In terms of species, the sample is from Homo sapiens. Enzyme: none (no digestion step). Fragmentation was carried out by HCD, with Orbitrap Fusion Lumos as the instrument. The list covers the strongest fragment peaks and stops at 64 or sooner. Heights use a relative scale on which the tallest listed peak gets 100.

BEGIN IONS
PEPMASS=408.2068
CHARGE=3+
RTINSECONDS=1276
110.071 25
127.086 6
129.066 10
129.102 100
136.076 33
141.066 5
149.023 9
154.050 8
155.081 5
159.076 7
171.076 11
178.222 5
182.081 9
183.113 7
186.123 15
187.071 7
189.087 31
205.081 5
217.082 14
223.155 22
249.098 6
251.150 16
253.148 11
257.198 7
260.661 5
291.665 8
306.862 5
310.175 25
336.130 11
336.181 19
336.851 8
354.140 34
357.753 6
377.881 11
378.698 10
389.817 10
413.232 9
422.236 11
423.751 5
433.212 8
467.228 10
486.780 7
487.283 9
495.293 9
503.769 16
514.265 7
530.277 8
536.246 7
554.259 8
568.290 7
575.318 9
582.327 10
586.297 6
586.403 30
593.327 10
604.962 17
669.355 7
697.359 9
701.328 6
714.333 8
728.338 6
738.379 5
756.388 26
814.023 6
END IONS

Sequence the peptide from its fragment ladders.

The neutral mass is 1221.599 Da for the 3+ precursor at m/z 408.2068.

y series, C-terminal residue first, counted from water plus a proton (19.018):
y1 182.081: +163.063 = Y
y2 310.175: +128.094 = K
y4 495.293: +185.118 = a gap consistent with G + K
y5 582.327: +87.034 = S
y6 669.355: +87.028 = S
y7 756.388: +87.033 = S
Remaining mass between the last y ion and MH+: 466.22 = an unassigned stretch

From the N-terminus, the b series, with one proton (1.007) as its origin:
b2 217.082: +216.075 = a gap consistent with C + L/I, or D + T, or E + S
b3 354.140: +137.058 = H
b4 467.228: +113.088 = L/I
b5 554.259: +87.031 = S

So far the sequence reads [216.075 Da]HLSSS[185.118 Da]KY, with masses in place of the unread parts. Any L could be I.

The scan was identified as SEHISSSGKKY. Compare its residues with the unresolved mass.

The gap of 216.075 is SE, calculated 216.075.
The gap of 185.118 is GK, calculated 185.116.
Peptide mass: 1221.599 Da (calculated).

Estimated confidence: 99%
Interpreted peaks: 354.140 is b_3, 136.076 is Imm-Y, 189.087 is a_2, 756.388 is y_7, 110.071 is Imm-H, 310.175 is y_2, 336.181 is y_9+++, 503.769 is y_9++, 217.082 is b_2, 336.130 is b_3-H2O, 467.228 is b_4, 582.327 is y_5, 378.698 is y_7++, 495.293 is y_4, 182.081 is y_1, 291.665 is y_5++, 554.259 is b_5, 568.290 is y_10++, 669.355 is y_6, 536.246 is b_5-H2O, 738.379 is y_7-H2O